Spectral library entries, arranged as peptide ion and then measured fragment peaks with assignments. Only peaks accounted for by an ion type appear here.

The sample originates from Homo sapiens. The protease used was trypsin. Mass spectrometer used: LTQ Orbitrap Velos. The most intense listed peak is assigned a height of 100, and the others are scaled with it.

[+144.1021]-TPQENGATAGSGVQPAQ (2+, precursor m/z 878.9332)
101.071 3 immonium Q
129.102 6 int. GV-CO
130.050 32 y1-NH3
141.102 36 int. PA-CO
145.108 5 tag ion
147.076 100 y1
157.097 3 int. GV
169.097 44 int. PA
173.093 3 int. AT
198.124 4 int. PQ-CO
200.103 4 y2-H2O
201.087 17 y2-NH3
218.114 75 y2
218.162 11 a1
226.119 18 int. PQ
228.135 3 int. VQ
246.157 17 b1
297.156 12 y3-H2O
298.139 4 y3-NH3
301.151 3 int. GATA
315.167 82 y3
355.161 14 int. PQE
372.186 3 int. SGVQ
425.215 17 y4-H2O
443.272 4 a3
469.204 8 int. PQEN
471.268 13 b3
526.225 6 int. PQENG
597.262 3 int. PQENGA
600.312 9 b4
714.355 8 b5
771.377 12 b6
814.419 3 a7
842.414 10 b7
925.448 5 b8-H2O
Confidence: high, 99%

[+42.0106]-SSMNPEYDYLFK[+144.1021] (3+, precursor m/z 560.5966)
102.055 2 a1
104.053 15 immonium M
120.081 12 immonium F
130.051 2 b1
136.076 55 immonium Y
145.109 4 tag ion
191.086 7 int. SM-CO
199.073 11 b2-H2O
199.109 14 int. PE-CO
212.104 4 int. NP
217.083 2 b2
219.081 4 int. SM
219.646 4 y2 2+
227.104 24 int. PE
246.092 5 int. MN
251.104 4 int. YD-CO
279.099 7 int. YD
291.217 42 y1
320.129 2 a3
330.115 4 b3-H2O
333.125 4 int. SMN
341.147 4 int. NPE
348.124 3 b3
390.168 6 int. PEY
438.286 100 y2
442.163 2 int. YDY
444.157 3 b4-H2O
462.168 3 b4
505.196 38 int. PEYD
542.194 2 b5-NH3
551.370 26 y3
668.260 3 int. PEYDY
671.241 3 b6-NH3
714.435 12 y4
829.463 6 y5
992.529 3 y6
Confidence: high, 99%